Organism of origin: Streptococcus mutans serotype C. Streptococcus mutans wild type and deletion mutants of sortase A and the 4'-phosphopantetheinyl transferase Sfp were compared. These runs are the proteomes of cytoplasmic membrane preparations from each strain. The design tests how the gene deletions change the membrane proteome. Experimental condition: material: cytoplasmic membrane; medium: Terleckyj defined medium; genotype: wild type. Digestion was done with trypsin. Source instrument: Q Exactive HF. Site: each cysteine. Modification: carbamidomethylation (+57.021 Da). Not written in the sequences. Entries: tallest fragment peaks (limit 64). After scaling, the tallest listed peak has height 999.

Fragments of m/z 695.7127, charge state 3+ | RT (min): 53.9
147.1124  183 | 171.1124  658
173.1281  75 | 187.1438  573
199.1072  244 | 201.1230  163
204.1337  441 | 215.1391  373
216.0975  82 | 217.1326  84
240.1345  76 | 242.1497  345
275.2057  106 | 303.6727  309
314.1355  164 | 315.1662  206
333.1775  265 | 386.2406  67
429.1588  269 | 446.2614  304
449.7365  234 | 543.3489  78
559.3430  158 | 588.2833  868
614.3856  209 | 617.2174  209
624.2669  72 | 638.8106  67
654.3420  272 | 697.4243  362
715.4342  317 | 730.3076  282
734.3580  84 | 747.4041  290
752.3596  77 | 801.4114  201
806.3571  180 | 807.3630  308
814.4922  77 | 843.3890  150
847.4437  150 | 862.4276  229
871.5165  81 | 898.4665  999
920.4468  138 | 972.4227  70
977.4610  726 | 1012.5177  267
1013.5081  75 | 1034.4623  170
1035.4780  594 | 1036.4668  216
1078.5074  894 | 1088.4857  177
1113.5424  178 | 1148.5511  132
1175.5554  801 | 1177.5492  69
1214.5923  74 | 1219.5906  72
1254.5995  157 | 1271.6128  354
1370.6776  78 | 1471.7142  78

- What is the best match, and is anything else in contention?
  KTVTLATVGTTNPFSYEKK
Probability correct: 0.99

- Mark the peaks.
  147.11 (y1); 275.21 (y2); 654.34 (y5); 801.41 (y6); 898.47 (y7); 449.74 (y7++); 1012.52 (y8); 1113.54 (y9); 1214.59 (y10); 1271.61 (y11); 1370.68 (y12); 1471.71 (y13); 543.35 (b5); 614.39 (b6); 715.43 (b7); 814.49 (b8); 871.52 (b9); 386.24 (y3-H2O); 1254.60 (y11-NH3); 697.42 (b7-H2O); 624.27 (int PFSYE); 752.36 (int PFSYEK)
Another precursor seems to contribute: ITPTDDGMIIEGK [z=2] - 204.13 (y2); 215.14 (b2); 333.18 (y3); 446.26 (y4); 559.34 (y5); 747.40 (y7); 862.43 (y8); 977.46 (y9); 1078.51 (y10); 1175.56 (y11)